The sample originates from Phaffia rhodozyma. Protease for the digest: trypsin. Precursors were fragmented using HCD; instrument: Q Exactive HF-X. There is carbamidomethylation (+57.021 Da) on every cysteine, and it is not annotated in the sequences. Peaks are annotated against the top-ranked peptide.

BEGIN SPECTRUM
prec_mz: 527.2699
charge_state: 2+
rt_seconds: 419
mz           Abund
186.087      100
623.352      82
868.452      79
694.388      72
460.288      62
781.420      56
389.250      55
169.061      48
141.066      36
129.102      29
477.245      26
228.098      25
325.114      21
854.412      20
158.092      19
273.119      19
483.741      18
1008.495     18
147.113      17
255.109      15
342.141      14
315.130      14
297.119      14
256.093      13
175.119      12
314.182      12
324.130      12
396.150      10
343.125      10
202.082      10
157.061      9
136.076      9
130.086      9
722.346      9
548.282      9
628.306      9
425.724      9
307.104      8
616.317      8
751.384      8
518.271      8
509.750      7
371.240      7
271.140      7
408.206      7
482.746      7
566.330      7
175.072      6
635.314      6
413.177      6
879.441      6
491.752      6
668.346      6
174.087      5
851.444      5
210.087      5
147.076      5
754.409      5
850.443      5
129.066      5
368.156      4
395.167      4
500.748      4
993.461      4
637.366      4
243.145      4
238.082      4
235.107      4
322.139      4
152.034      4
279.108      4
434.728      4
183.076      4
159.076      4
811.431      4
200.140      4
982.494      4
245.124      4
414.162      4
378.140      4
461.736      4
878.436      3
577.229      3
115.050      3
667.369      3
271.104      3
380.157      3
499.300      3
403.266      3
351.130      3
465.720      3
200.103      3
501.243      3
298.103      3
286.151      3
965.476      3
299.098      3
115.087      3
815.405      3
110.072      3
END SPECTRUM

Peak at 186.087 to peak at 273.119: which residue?
It works out to 87.032, which fits serine (S) (residue mass 87.032).

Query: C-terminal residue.
That is lysine (K).

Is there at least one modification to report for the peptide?
Yes, the following: a diglycine remnant of ubiquitin on K8.

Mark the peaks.
y1-H2O	129.10
y1-NH3	130.09
immonium Y	136.08
internal SA-H2O	141.07
internal SS-CO	147.08
y1	147.11
internal SS-H2O	157.06
a2	158.09
internal SA	159.08
b2-NH3	169.06
internal NS-CO	174.09
internal SS	175.07
b2	186.09
internal NS	202.08
internal AY	235.11
a3	245.12
b3-H2O	255.11
b3-NH3	256.09
b3	273.12
internal AK(+114.04)	314.18
internal SAY	322.14
b4-H2O	342.14
b4-NH3	343.13
y2-H2O	371.24
y2	389.25
b5-H2O	413.18
b5-NH3	414.16
y7-H2O(2+)	425.72
y7(2+)	434.73
y3	460.29
internal YAK(+114.04)	477.25
y8-H2O(2+)	482.75
y8(2+)	491.75
internal AYAK(+114.04)	548.28
b6-NH3	577.23
y4	623.35
y5	694.39
y6	781.42
y7-H2O	850.44
y7-H2O 13C	851.44
y7	868.45
y8-NH3	965.48
y8	982.49

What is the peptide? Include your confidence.
ANSSAYAK(+114.04)K - 98%

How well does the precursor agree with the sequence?
The error is +0.2 ppm, given a calculated m/z of 527.2698.

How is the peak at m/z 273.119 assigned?
You are looking at b3 at m/z 273.119, which corresponds to the first 3 residues (ANS), charge 1+.

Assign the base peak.
Peak m/z 186.087 -> b2: the first 2 residues (AN), charge 1+.